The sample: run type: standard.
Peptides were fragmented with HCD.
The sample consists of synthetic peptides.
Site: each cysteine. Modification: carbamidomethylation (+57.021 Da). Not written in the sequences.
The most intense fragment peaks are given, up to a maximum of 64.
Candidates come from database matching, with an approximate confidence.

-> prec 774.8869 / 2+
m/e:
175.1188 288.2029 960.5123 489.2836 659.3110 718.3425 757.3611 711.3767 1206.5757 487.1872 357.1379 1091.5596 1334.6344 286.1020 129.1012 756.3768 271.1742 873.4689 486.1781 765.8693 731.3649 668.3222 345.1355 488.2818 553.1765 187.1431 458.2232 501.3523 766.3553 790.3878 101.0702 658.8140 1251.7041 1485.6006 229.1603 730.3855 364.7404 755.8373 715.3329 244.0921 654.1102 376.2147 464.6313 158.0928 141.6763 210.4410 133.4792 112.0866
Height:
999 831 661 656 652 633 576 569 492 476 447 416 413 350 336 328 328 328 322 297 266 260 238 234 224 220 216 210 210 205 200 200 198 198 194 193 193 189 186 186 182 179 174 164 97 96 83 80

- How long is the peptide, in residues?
  Residue count: 13.

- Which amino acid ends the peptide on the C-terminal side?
  The residue is arginine (R).

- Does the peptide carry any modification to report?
  No reportable modification.

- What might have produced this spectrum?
  LTQDMSQDEKVVR
Conf.: firm

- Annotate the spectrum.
  175.1188 is y1, 501.3523 is y4, 873.4689 is y7, 960.5123 is y8, 1091.5596 is y9, 1206.5757 is y10, 1334.6344 is y11, 718.3425 is y12 2+, 458.2232 is b4, 158.0928 is y1-NH3, 658.8140 is y11-H2O 2+, 659.3110 is y11-NH3 2+, 187.1431 is a2, 765.8693 is precursor-H2O 2+, 101.0702 is imm Q, 112.0866 is imm R-NH3

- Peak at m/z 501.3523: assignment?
  It is y4 at m/z 501.3523: the last 4 residues (KVVR), charge 1+.

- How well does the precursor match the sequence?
  m/z (calc) = 774.8880; error = -1.4 ppm.